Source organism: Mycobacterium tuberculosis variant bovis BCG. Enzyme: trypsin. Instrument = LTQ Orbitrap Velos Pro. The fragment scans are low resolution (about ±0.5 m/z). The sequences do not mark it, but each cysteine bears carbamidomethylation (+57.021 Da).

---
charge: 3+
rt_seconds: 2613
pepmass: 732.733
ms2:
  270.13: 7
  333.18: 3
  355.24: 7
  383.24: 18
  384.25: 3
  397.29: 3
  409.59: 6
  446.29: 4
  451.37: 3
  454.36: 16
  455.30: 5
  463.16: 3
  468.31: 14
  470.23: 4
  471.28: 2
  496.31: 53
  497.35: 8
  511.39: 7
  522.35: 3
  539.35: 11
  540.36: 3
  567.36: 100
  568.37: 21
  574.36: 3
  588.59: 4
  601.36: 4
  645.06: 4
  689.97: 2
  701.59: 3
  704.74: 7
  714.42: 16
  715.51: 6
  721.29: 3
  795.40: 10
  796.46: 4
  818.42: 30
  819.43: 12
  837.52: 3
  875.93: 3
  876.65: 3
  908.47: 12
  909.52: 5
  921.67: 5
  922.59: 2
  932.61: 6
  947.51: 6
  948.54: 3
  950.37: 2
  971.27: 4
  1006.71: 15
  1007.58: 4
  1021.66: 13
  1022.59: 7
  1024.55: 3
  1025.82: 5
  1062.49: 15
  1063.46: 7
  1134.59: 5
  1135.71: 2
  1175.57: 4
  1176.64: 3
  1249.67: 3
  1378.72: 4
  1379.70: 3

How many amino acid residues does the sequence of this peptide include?
21 amino acid residues.

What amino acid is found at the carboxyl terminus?
K, lysine.

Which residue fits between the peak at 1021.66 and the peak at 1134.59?
The separation is 112.93, consistent with leucine or isoleucine (L/I) at residue mass 113.08.

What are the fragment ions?
ion	m/z
y3	333.18
b4	355.24
y4	446.29
b5	470.23
b10++	511.39
a6	539.35
b6	567.36
b6 isotope	568.37
y6	574.36
y12++	645.06
b13++	689.97
y13++	701.59
y7	721.29
b8	795.40
b8 isotope	796.46
y8	818.42
y8 isotope	819.43
b17++	875.93
b9	908.47
b9 isotope	909.52
y17++	921.67
b18++	932.61
y9	947.51
y9 isotope	948.54
y19++	1006.71
b10	1021.66
b10 isotope	1022.59
y10	1062.49
y10 isotope	1063.46
b11	1134.59
b11 isotope	1135.71
y11	1175.57
y11 isotope	1176.64
b12	1249.67
b13	1378.72
b13 isotope	1379.70

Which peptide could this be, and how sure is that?
ALAVDPEVLLLDEPFGALDAK
ID confidence: 0.99
Also possible: none in contention

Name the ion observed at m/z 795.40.
m/z 795.40: b8, the first 8 residues (ALAVDPEV), charge 1+.

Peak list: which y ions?
y3, y4, y6, y7, y8, y9, y10, y11, y12, y13, y17 and y19.

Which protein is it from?
Sulfate/thiosulfate import ATP-binding protein CysA (cysA, P9WQM1), residues 148 to 168.